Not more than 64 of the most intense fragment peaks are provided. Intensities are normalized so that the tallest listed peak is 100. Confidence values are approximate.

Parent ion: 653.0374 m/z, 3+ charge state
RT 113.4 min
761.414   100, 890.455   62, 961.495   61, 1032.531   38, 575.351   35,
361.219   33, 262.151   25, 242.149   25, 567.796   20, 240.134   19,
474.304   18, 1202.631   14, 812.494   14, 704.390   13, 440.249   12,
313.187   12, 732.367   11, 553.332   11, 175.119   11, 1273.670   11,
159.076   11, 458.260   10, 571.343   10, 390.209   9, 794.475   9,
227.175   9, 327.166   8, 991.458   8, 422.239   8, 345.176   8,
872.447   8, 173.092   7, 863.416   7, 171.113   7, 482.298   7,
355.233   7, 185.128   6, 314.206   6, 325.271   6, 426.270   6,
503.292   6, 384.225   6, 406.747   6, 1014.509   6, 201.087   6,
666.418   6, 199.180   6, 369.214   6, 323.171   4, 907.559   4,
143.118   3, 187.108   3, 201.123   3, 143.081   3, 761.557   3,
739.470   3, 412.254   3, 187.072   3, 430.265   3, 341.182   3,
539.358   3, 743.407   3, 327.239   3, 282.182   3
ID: ASVSLILAGLAAEGETIVSR [confident]
Modified residues: none
Theoretical neutral mass: 1956.0892 Da
Mass error: +0.6 ppm
Explained intensity: 83%
Backbone bonds with an ion: 17 of 19
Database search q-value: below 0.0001
Order taken from the database: A1-S2, V3-S4
Fragment annotation:
| m/z | ion |
|---|---|
| 761.41 | y7 |
| 890.46 | y8 |
| 961.50 | y9 |
| 1032.53 | y10 |
| 575.35 | y5 |
| 361.22 | y3 |
| 262.15 | y2 |
| 242.15 | int. LAG |
| 240.13 | b3-H2O |
| 474.30 | y4 |
| 1202.63 | y12 |
| 812.49 | b9 |
| 704.39 | y6 |
| 440.25 | b5-H2O |
| 313.19 | int. AGLA |
| 553.33 | b6-H2O |
| 175.12 | y1 |
| 1273.67 | y13 |
| 159.08 | b2 |
| 458.26 | b5 |
| 571.34 | b6 |
| 794.48 | b9-H2O |
| 227.18 | int. LI |
| 327.17 | b4-H2O |
| 345.18 | b4 |
| 872.45 | y8-H2O |
| 173.09 | int. AE-CO |
| 171.11 | int. GL |
| 355.23 | int. ILAG |
| 185.13 | int. LA |
| 314.21 | int. SLI |
| 201.09 | int. AE |
| 666.42 | b7-H2O |
| 199.18 | int. LI-CO |
| 907.56 | b10-H2O |
| 143.12 | int. GL-CO |
| 187.11 | int. SV |
| 201.12 | int. SL |
| 143.08 | int. AA |
| 187.07 | int. EG |
| 430.27 | a5 |
| 743.41 | y7-H2O |

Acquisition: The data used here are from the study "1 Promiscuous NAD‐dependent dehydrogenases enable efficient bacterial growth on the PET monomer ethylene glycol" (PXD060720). The sample analysed here came from Paracoccus denitrificans SD1. Recorded for this sample: material: cells. Digested with trypsin. Fragmentation was carried out by HCD, with Orbitrap Exploris 480 as the instrument.